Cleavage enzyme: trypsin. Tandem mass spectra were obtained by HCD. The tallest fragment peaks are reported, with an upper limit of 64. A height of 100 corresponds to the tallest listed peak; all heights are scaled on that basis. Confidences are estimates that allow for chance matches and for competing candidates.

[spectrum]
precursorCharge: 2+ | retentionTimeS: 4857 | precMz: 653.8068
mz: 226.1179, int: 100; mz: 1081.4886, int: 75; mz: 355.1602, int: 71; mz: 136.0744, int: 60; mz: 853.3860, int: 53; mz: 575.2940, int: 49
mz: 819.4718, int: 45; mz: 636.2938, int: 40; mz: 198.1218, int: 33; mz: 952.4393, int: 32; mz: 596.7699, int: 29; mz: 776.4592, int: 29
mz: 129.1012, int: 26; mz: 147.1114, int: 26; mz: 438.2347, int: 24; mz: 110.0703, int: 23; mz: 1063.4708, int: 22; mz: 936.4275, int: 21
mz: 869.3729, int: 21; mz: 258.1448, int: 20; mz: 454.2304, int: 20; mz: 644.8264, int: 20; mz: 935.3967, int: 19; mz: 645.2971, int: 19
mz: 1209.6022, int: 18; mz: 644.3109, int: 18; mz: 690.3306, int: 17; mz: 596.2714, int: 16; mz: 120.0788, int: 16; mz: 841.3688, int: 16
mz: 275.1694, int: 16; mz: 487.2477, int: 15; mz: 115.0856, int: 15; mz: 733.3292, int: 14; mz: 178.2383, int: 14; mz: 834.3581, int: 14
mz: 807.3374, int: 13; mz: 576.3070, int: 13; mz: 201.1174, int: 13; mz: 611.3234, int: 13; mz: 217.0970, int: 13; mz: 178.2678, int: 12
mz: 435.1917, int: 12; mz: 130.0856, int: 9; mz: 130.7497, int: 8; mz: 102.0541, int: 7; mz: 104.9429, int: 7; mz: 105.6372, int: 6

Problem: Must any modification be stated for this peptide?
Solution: No reportable modification.

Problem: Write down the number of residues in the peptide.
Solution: Residues: 10.

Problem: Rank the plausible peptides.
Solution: PQEVYDHYQK
Probability correct: 99%

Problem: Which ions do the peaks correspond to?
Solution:
* 102.0541 = E immonium
* 110.0703 = H immonium
* 129.1012 = y(1)-H2O
* 130.0856 = y(1)-NH3
* 136.0744 = Y immonium
* 147.1114 = y(1)
* 198.1218 = a(2)
* 226.1179 = b(2)
* 258.1448 = y(2)-NH3
* 275.1694 = y(2)
* 355.1602 = b(3)
* 435.1917 = b(7)²⁺
* 438.2347 = y(3)
* 454.2304 = b(4)
* 575.2940 = y(4)
* 596.2714 = y(9)-H2O²⁺
* 596.7699 = y(9)-NH3²⁺
* 645.2971 = prec-NH3²⁺
* 690.3306 = y(5)
* 853.3860 = y(6)
* 869.3729 = b(7)
* 952.4393 = y(7)
* 1063.4708 = y(8)-H2O
* 1081.4886 = y(8)

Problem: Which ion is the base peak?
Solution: The signal at m/z 226.1179 corresponds to b(2), namely the first 2 residues (PQ), charge 1+.

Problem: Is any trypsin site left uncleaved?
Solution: It has none.

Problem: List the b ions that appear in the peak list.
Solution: b2, b3, b4 and b7.